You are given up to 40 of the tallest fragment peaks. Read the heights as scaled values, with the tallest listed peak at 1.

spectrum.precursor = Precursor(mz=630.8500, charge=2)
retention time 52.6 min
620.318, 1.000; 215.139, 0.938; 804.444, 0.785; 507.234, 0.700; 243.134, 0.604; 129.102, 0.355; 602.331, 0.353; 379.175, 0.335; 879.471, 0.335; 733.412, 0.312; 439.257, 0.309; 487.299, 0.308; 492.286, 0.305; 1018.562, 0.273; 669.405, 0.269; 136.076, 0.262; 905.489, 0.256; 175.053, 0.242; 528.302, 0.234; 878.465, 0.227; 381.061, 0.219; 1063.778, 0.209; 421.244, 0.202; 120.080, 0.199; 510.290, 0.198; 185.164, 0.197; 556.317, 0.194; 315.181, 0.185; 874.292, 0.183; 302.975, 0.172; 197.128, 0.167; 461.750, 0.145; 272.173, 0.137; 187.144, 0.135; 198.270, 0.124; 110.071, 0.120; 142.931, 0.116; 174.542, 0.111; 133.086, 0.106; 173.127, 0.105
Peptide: EILTAIIQGM[Oxidation]R
P(correct): 99%
Modifications: oxidation on M10
Formula: C54H97N15O17S
Bonds covered: 7 of 10
Protein's organism: Homo sapiens
Measured neutral mass: 1259.685 Da
Order not fixed by the main ion series: E1-I2, G9-R11
Interpreted peaks: 215.139 (a2) | 243.134 (b2) | 379.175 (y3) | 439.257 (b4-H2O) | 507.234 (y4) | 510.290 (b5-H2O) | 528.302 (b5) | 556.317 (y5-CH4SO) | 620.318 (y5) | 669.405 (y6-CH4SO) | 733.412 (y6) | 804.444 (y7) | 905.489 (y8) | 1018.562 (y9)

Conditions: The sample was obtained from Homo sapiens. Acquired with HCD fragmentation.